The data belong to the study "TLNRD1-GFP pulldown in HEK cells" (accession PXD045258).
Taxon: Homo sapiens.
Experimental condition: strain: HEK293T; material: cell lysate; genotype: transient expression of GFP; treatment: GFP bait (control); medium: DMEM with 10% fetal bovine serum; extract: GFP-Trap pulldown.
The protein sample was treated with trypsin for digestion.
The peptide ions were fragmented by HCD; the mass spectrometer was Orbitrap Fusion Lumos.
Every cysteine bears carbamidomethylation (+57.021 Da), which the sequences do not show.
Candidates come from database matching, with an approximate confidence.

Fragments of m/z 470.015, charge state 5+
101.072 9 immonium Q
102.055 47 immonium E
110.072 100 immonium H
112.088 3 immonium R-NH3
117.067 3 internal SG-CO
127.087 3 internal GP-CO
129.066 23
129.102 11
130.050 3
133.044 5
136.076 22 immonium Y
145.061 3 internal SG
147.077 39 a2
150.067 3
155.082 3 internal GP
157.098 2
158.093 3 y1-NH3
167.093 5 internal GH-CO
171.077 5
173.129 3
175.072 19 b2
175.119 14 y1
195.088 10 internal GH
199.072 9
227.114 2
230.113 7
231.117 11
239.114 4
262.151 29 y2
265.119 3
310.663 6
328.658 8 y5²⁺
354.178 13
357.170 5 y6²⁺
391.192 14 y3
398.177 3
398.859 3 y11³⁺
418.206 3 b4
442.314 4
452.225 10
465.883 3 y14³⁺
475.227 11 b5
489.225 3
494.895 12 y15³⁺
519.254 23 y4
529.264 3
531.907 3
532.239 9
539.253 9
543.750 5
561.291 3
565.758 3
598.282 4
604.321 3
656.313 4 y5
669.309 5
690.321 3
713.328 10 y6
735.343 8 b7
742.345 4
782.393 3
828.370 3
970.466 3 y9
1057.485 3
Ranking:
- SSSRGPYESGSGHSSGLGHQESR	99%
Modified residues: none | Formula: C93H144N34O38 | Intensity explained: 68% | Bonds covered: 14 of 22 | Neutral mass: 2345.039 Da